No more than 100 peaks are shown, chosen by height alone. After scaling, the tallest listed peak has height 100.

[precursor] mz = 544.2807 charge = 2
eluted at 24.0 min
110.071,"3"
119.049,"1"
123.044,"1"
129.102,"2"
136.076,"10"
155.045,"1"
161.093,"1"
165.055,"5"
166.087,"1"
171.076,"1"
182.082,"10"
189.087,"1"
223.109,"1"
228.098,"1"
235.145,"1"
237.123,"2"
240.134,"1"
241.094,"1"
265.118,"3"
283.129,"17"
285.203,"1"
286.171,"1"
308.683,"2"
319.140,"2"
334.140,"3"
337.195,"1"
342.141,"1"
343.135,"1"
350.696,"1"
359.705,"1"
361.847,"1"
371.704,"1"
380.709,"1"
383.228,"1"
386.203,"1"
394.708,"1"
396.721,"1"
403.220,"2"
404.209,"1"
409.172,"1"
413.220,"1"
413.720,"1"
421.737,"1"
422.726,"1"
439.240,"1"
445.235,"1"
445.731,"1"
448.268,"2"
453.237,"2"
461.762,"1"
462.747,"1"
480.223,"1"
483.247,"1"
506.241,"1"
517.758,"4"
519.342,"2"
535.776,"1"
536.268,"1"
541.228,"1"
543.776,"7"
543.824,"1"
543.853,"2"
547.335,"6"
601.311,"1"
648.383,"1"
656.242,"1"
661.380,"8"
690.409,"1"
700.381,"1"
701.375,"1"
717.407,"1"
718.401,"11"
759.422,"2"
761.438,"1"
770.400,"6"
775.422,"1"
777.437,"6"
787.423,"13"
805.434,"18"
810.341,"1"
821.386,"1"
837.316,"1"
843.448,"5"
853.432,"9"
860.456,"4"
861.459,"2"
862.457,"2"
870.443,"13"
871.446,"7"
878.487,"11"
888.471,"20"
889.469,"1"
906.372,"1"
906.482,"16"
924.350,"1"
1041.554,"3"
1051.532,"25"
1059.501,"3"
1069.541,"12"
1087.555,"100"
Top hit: RKYVNGSTY
Est. probability: 99%
Other candidates: -
Mods: none
Monoisotopic mass: 1086.5458 Da
Mass error: +1.0 ppm
Explained intensity: 61%
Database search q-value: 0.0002
Source protein: Pre-mRNA-processing-splicing factor 8 (PRPF8, Q6P2Q9)
Protein positions: 217-225
Protein's organism: Homo sapiens
Neutral mass: 1086.547 Da
Order taken from the database: R1-K2
Marked peaks:
136.08	imm(Y)
182.08	y1
265.12	y2-18
283.13	y2
285.20	b2
350.70	b6-18^2
359.71	b6^2
394.71	b7-17^2
403.22	b7^2
409.17	y4-18
445.24	b8-17^2
448.27	b3
519.34	a4
541.23	y5
547.34	b4
661.38	b5
690.41	a6
701.38	b6-17
718.40	b6
777.44	a7
787.42	b7-18
805.43	b7
878.49	a8
888.47	b8-18
889.47	b8-18 isotope
906.48	b8
1087.56	precursor

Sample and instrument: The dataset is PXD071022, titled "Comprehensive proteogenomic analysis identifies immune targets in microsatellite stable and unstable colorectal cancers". The biological material was derived from Homo sapiens. Sample conditions: material: primary tumor tissue (colon); clinical group: colorectal adenocarcinoma; extract: HLA class I peptides (W6/32 immunoprecipitation). Protease treatment was omitted before the peptides were measured. The peptides were measured on Orbitrap Ascend.